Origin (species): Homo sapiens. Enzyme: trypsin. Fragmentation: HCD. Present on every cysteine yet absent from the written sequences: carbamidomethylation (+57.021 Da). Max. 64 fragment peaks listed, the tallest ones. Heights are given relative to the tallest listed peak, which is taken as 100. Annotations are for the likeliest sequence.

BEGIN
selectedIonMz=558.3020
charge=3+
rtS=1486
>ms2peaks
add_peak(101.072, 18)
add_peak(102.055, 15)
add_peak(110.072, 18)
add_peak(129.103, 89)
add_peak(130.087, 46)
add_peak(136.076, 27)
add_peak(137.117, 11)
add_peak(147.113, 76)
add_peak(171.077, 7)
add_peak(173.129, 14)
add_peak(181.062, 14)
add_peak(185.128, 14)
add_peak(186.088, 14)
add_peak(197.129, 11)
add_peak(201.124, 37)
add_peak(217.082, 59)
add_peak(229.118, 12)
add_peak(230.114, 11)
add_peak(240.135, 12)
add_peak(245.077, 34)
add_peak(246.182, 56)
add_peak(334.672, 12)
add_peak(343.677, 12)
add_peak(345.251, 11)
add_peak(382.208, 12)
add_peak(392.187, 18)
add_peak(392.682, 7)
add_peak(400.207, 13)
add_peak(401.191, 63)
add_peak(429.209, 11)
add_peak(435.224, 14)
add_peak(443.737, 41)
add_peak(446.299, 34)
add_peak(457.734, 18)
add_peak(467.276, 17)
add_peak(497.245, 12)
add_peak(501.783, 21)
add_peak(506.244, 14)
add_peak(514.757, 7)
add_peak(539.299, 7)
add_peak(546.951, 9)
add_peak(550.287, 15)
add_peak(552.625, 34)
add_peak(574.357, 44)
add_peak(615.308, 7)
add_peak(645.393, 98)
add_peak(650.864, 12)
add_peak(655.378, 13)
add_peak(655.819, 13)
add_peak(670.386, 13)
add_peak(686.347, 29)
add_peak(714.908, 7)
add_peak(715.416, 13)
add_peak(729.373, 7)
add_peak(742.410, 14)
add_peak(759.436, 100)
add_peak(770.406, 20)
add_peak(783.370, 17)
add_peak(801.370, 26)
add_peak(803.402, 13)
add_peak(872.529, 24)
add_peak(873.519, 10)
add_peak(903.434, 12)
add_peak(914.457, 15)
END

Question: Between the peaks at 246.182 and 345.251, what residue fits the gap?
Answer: A residue mass of 99.068, that of valine (V), matches the observed gap of 99.069.

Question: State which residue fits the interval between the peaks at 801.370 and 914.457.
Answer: They sit 113.087 apart, and that matches leucine or isoleucine (L/I) (residue mass 113.084).

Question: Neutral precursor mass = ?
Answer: 1671.884 Da, from (m/z − 1.00728) × 3.

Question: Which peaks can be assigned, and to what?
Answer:
101.072 → Imm-Q
102.055 → Imm-E
129.103 → y1-H2O
130.087 → y1-NH3
147.113 → y1
173.129 → y3++
186.088 → NA internal
201.124 → TV internal
217.082 → a2
229.118 → DL internal
230.114 → QT internal
245.077 → b2
246.182 → y2
334.672 → b6-H2O++
343.677 → b6++
345.251 → y3
392.187 → b7-H2O++
392.682 → b7-NH3++
401.191 → b7++
429.209 → KNAD internal
446.299 → y4
457.734 → b8++
506.244 → b9-NH3++
514.757 → b9++
552.625 → p-NH3+++
574.357 → y5
615.308 → b5
645.393 → y6
650.864 → y12++
655.819 → b12-H2O++
686.347 → b6
714.908 → y13++
742.410 → y7-NH3
759.436 → y7
783.370 → b7-H2O
801.370 → b7
872.529 → y8
914.457 → b8

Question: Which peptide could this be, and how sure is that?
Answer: DEKKNADLNAQTVVK
Probability correct: 99%
Next best: none

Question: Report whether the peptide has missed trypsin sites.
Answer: 2, namely after K3 and K4.

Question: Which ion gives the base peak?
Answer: Assignment for m/z 759.436: y7, i.e. the last 7 residues (NAQTVVK), charge 1+.